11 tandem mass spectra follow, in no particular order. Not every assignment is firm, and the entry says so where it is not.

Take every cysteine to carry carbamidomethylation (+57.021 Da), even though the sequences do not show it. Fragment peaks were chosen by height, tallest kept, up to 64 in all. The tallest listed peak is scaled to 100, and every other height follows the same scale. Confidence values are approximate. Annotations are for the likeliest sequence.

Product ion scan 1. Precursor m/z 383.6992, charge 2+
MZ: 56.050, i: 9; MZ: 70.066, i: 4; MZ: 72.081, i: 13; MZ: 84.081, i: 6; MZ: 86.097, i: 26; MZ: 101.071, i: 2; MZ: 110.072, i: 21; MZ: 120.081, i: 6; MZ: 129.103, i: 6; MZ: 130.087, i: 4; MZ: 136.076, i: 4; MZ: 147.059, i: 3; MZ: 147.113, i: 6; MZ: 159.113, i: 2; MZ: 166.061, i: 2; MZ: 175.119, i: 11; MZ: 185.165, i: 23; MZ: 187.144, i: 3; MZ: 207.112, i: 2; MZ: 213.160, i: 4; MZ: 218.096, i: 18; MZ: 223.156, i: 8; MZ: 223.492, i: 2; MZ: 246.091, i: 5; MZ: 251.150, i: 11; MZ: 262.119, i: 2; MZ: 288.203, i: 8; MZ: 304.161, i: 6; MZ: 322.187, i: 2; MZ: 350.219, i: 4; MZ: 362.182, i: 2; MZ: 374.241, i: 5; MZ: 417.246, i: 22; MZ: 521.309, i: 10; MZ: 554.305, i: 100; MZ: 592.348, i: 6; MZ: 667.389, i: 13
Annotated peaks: none made
Rank 1: no peptide assigned

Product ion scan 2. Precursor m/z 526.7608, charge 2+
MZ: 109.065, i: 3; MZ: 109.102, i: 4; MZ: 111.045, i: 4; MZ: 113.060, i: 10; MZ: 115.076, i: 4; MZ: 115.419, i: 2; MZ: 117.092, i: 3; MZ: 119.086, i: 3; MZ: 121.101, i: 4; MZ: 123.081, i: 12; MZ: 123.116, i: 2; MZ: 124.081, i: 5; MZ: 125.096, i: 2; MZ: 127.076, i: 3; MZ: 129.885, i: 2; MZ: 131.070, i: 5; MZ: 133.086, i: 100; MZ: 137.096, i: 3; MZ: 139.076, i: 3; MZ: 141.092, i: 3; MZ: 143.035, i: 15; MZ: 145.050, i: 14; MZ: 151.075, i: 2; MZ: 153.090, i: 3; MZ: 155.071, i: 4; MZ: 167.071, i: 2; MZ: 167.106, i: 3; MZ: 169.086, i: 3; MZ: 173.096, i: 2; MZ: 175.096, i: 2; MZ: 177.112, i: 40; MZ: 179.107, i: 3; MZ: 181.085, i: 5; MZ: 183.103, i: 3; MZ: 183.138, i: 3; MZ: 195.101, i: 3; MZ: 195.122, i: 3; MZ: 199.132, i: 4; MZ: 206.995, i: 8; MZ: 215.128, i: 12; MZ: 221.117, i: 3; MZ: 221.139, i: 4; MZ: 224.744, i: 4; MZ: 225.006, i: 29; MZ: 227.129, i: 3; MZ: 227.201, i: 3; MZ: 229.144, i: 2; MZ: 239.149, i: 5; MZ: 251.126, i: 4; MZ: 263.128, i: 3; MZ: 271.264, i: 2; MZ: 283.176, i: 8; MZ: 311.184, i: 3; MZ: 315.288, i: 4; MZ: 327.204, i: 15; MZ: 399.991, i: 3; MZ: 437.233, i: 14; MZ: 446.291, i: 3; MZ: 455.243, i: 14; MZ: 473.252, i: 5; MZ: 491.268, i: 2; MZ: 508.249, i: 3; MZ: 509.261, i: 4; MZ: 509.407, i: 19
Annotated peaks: none made
Rank 1: unidentified

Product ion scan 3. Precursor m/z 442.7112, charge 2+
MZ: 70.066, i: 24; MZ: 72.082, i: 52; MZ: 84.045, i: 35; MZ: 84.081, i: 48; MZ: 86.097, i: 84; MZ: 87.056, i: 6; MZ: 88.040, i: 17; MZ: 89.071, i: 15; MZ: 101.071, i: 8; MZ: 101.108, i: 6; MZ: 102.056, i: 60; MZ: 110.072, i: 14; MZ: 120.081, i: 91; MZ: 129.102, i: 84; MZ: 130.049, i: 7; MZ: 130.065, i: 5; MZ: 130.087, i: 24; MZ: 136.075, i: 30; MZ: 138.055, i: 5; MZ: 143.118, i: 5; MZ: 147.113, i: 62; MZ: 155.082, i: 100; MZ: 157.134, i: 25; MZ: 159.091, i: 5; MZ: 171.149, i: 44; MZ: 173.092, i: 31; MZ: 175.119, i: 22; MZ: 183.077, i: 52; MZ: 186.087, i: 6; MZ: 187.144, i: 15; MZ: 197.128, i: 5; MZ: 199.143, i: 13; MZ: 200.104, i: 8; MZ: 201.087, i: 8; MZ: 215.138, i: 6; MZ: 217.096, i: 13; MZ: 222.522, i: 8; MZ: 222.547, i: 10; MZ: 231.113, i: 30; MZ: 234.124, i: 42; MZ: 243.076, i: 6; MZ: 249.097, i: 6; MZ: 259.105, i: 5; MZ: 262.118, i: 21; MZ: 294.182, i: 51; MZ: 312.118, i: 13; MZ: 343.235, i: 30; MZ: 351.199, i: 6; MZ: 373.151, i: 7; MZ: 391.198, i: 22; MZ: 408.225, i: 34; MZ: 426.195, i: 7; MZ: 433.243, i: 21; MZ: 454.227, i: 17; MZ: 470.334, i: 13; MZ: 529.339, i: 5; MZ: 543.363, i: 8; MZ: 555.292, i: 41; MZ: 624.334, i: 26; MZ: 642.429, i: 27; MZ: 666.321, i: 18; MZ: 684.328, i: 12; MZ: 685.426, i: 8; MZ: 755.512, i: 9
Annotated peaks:
84.05,Imm-E-H2O
84.08,Imm-K-NH3
87.06,Imm-N
101.11,Imm-K
102.06,a1
120.08,Imm-F
129.10,y1-H2O
130.09,y1-NH3
147.11,y1
173.09,a2
183.08,b2-H2O
201.09,b2
294.18,y2
312.12,b3-H2O
391.20,y3-NH3
408.23,y3
555.29,y4
666.32,y5-H2O
Rank 1: EAEFNFK
Confidence: 0.90
Runners-up: none in contention

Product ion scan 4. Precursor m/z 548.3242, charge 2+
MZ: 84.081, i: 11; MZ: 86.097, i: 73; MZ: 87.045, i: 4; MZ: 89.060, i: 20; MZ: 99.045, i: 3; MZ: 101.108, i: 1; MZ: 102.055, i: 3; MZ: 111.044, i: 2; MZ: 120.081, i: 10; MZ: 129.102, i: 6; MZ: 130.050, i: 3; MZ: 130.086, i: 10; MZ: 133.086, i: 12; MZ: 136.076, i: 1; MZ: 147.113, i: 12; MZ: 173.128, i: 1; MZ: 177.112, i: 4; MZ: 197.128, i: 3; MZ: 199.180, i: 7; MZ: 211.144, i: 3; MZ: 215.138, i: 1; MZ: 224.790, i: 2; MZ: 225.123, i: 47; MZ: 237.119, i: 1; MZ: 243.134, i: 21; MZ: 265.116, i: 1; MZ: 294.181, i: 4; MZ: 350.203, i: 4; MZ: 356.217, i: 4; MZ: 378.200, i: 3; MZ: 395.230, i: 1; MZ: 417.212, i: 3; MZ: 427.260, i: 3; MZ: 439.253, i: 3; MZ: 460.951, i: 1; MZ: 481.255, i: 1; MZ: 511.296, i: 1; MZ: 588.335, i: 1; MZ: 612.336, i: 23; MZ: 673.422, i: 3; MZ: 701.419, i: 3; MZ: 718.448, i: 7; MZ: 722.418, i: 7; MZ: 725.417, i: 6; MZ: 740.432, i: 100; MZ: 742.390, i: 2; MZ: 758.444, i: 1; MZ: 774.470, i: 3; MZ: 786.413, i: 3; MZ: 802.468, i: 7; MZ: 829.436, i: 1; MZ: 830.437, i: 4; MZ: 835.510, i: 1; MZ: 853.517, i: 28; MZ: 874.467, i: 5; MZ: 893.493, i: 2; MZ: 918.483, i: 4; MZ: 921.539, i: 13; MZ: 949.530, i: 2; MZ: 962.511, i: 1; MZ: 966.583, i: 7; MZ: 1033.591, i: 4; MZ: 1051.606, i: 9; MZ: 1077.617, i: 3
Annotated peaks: none made
Rank 1: not identified

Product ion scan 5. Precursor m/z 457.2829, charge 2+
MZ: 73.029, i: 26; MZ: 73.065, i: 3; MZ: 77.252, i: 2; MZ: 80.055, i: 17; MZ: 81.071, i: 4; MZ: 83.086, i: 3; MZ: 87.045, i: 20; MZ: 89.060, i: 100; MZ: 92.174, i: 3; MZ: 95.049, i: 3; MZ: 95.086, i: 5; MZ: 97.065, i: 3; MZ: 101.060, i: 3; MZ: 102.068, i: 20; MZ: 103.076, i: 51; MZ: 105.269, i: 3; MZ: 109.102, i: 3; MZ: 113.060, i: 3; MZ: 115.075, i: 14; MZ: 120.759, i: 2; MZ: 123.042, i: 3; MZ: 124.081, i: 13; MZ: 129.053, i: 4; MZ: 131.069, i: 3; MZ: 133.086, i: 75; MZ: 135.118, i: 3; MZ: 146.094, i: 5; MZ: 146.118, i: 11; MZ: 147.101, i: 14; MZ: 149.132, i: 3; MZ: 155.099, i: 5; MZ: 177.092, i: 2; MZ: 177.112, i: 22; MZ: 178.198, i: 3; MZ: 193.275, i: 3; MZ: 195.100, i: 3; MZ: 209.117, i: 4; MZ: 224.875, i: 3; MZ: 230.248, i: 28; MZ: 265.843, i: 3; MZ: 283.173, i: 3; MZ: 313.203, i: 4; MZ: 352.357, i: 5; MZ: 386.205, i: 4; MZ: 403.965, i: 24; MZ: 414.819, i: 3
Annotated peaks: none made
Rank 1: not identified

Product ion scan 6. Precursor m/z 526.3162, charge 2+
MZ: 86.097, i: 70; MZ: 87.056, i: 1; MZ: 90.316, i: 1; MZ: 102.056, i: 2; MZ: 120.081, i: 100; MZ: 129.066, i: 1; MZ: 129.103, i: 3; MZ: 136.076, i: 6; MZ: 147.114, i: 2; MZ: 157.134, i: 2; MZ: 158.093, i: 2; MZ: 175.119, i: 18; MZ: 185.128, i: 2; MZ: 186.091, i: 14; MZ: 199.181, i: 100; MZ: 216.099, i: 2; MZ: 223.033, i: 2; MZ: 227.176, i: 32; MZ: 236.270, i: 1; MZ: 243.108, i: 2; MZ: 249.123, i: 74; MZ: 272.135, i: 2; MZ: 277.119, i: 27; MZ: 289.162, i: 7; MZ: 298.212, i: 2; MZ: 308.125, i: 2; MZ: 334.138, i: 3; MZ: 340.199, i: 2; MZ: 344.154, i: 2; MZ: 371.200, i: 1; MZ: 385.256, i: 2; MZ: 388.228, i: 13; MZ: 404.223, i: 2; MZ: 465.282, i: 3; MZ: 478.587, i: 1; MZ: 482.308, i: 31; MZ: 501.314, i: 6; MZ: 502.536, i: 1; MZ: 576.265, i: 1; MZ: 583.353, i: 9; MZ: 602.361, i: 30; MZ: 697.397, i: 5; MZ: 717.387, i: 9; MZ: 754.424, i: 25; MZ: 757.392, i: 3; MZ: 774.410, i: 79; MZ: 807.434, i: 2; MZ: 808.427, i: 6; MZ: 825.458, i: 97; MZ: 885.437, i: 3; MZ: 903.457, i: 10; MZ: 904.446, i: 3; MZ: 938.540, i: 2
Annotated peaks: none made
Rank 1: unidentified

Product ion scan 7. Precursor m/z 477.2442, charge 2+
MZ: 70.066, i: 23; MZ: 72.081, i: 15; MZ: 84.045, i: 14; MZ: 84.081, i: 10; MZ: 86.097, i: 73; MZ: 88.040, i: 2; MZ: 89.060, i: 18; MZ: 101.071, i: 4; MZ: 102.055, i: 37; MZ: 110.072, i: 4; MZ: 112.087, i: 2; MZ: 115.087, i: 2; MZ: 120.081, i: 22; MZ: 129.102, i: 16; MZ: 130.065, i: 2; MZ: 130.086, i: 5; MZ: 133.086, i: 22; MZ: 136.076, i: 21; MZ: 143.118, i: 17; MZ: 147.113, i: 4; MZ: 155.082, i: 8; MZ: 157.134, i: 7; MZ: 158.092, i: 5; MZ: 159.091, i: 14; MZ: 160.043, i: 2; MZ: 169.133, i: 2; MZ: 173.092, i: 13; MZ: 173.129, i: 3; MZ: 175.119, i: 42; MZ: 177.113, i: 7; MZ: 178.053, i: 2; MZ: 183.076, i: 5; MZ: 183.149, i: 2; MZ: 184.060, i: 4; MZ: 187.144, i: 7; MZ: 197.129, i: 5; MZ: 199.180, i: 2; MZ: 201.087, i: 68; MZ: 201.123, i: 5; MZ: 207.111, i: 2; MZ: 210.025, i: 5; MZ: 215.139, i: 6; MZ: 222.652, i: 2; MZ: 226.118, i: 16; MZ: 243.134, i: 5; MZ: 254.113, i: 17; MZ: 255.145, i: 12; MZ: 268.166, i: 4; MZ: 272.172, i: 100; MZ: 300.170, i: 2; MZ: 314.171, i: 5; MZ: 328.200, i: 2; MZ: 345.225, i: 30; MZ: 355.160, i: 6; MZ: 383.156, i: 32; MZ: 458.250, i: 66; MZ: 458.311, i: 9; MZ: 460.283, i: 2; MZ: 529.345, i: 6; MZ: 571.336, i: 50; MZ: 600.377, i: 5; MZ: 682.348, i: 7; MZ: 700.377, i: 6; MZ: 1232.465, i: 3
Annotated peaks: none made
Rank 1: unidentified

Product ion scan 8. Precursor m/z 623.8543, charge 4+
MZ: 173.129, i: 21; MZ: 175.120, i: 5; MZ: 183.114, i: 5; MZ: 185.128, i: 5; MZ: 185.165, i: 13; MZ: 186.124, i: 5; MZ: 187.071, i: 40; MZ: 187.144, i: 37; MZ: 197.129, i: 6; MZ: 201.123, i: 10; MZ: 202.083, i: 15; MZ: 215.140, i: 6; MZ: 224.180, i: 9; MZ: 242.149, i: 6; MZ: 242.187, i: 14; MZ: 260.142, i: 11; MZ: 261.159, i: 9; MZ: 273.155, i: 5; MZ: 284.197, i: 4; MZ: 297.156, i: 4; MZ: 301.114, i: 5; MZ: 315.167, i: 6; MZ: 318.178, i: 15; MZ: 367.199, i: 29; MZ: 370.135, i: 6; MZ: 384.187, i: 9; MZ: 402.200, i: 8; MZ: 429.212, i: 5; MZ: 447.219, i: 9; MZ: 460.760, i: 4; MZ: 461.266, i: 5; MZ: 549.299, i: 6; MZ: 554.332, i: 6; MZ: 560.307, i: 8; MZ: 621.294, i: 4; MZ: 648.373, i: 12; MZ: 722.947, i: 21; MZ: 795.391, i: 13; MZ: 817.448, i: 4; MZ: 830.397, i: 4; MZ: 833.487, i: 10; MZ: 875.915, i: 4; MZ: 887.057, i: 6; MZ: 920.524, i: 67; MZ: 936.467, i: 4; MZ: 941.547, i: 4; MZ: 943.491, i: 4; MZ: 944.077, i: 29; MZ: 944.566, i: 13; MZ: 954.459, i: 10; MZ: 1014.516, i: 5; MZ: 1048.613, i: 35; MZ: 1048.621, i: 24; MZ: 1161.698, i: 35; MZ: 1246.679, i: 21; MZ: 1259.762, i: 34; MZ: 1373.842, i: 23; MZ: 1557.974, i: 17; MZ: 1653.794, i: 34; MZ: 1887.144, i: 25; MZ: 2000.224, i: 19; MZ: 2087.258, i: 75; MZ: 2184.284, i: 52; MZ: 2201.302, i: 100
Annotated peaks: none made
Rank 1: unknown

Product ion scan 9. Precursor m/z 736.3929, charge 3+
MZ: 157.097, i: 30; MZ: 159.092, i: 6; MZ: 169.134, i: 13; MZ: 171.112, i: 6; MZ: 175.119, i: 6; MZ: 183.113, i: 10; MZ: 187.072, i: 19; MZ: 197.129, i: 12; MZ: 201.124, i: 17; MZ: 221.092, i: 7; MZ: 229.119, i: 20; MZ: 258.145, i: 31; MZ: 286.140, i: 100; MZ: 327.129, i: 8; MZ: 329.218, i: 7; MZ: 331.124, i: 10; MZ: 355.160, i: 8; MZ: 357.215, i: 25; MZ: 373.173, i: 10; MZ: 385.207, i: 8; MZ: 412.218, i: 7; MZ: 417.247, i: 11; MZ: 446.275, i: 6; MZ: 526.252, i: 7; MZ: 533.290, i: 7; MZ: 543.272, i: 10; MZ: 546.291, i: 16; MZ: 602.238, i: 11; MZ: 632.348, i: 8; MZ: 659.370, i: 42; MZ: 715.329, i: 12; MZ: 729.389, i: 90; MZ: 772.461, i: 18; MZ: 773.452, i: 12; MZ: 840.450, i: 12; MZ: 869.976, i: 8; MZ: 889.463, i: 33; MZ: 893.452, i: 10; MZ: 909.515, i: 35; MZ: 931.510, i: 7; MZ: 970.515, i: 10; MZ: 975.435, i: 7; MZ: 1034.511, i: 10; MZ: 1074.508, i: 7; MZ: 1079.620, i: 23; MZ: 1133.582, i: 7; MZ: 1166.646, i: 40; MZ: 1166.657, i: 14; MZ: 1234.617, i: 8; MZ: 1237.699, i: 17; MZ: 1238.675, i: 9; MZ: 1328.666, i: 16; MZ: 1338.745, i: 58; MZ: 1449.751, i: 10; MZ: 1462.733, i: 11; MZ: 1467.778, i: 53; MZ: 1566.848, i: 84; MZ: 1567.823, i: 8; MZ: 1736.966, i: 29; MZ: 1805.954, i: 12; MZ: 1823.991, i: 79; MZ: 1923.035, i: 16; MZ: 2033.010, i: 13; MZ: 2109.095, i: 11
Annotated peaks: none made
Rank 1: no reliable match

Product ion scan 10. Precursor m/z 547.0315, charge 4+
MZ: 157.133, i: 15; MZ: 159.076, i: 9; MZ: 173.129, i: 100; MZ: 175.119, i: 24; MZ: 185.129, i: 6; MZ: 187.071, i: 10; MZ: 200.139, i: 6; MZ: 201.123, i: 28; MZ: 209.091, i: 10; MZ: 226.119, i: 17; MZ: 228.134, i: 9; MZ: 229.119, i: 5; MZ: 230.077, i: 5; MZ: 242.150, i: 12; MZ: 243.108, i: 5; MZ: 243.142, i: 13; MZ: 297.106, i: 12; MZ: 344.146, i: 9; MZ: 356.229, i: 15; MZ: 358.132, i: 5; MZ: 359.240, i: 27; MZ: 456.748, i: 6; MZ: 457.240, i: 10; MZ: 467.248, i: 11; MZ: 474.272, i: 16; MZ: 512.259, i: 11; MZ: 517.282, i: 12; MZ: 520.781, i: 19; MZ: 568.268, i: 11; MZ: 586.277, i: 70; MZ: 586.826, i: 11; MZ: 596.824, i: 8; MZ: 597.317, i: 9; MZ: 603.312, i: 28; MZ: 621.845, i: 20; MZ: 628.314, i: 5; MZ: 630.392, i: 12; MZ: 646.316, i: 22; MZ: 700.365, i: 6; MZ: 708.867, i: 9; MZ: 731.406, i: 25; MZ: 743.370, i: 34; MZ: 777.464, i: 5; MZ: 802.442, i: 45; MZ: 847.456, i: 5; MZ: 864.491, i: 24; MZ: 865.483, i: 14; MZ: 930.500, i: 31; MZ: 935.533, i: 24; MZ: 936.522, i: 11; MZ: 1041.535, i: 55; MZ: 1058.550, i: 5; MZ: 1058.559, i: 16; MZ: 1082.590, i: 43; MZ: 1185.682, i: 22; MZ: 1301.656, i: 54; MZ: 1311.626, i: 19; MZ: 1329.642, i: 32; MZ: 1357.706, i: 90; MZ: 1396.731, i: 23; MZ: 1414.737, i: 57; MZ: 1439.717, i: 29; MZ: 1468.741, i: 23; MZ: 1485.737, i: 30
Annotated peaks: none made
Rank 1: none found

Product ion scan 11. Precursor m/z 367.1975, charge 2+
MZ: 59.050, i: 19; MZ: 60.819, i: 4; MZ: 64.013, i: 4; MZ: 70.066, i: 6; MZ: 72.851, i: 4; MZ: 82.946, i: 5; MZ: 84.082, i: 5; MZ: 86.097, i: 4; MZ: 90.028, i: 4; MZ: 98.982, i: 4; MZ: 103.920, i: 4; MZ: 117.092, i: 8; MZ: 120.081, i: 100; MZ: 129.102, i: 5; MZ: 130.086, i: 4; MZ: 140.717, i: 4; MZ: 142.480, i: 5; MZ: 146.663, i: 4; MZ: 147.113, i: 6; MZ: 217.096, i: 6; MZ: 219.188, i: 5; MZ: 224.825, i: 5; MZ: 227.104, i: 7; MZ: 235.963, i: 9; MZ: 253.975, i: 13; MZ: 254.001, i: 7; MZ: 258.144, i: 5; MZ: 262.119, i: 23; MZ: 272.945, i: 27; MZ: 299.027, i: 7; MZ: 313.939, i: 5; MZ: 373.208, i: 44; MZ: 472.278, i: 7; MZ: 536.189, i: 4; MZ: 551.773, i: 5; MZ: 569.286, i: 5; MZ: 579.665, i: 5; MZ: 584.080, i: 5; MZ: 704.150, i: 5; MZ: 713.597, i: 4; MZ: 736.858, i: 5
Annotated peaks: none made
Rank 1: no peptide assigned

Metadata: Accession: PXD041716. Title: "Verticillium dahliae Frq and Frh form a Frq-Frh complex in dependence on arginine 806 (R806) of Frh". Organism(s): Verticillium dahliae JR2. The study tests whether the clock proteins Frq and Frh of the plant pathogenic fungus Verticillium dahliae form a complex, and whether this depends on arginine 806 of Frh. GFP pull-downs from strains expressing Frh-GFP or Frh(R806H)-GFP were compared with a wild-type control carrying free GFP, in three biological replicates. The sample was digested using trypsin. Tandem mass spectra were obtained on Q Exactive HF. Peaks come from MaxQuant's processed lists, in which most multiply charged fragments are given as 1+.